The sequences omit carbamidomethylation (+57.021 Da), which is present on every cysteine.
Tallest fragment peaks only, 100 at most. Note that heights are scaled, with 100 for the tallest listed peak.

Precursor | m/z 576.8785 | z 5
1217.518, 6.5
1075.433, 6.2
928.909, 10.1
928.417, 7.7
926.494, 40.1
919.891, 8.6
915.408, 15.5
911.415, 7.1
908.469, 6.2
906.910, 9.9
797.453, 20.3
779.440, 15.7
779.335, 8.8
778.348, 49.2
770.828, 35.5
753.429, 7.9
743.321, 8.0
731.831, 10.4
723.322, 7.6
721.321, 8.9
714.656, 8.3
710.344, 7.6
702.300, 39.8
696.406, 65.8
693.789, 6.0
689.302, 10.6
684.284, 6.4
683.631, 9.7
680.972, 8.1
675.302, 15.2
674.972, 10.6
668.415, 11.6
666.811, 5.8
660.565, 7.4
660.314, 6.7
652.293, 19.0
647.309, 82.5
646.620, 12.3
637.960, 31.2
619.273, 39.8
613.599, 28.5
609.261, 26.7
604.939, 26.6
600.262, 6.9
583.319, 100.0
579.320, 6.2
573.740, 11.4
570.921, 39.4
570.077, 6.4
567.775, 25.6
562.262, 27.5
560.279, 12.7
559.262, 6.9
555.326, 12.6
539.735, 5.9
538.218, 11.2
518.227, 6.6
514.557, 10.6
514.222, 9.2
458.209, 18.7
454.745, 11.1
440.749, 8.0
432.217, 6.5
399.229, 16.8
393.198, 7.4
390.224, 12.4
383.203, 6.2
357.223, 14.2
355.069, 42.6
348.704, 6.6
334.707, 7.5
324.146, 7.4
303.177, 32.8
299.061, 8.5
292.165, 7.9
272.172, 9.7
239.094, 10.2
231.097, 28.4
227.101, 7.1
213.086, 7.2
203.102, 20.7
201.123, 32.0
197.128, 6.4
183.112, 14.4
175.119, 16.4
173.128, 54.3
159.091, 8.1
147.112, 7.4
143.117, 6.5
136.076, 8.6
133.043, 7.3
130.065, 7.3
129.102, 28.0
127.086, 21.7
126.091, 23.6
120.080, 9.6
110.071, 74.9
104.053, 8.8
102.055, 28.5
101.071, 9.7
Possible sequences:
  TVRPELTEVGSK(+43.01)HWAACHMSQEQR (0.85)
Modifications: carbamylation on K12
Formula: C120H190N40O39S2
Mass error: +0.2 ppm
Explained intensity: 64%
Backbone bonds with an ion: 20 of 23
Fragment matches:
583.319,b5
647.309,y5
110.071,Imm-H
696.406,b6
173.128,a2
778.348,y6
926.494,b8
619.273,y15(3+)
702.300,y11(2+)
770.828,y12(2+)
303.177,y2
201.123,b2
102.055,Imm-E
231.097,int. TE
609.261,y10(2+)
203.102,int. TE-28
797.453,b7
652.293,y16(3+)
458.209,y7(2+)
399.229,b7(2+)
175.119,y1
779.440,b7-18
915.408,y7
183.112,b2-18
357.223,b3
560.279,y4
555.326,a5
390.224,b7-18(2+)
573.740,y9(2+)
538.218,y8(2+)
454.745,b8-18(2+)
514.557,y12(3+) 13C
101.071,Imm-Q
514.222,y12(3+)
104.053,Imm-M
919.891,y15-17(2+)
159.091,Imm-W
292.165,b5(2+)
324.146,int. HW
133.043,Imm-C(cam)
213.086,int. TE-18
227.101,int. PE
600.262,y14(3+)
348.704,b6(2+)
1217.518,y10
432.217,y3
1075.433,y8
383.203,int. RPE
693.789,y11-17(2+)

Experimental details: Source organism: Streptomyces coelicolor. Proteolysis: trypsin. How were the spectra acquired? On Q Exactive HF-X, using HCD.